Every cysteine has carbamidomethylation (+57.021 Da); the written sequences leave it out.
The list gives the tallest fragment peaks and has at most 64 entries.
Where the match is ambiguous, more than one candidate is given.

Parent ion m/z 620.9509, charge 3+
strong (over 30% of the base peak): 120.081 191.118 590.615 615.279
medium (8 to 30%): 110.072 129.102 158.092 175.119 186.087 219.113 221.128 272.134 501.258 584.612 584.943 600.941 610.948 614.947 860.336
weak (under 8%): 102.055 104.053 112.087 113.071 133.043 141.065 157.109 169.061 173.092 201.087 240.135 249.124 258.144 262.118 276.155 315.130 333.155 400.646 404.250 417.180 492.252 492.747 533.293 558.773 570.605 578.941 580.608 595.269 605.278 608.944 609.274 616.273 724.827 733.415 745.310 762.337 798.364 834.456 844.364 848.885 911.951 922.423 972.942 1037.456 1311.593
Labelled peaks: nothing assigned
Peptide: not identified

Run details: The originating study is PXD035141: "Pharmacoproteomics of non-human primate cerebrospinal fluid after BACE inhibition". Taxon: Macaca mulatta. Sample conditions: material: cerebrospinal fluid. Digestion was done with trypsin. Data were collected with HCD fragmentation on Q Exactive.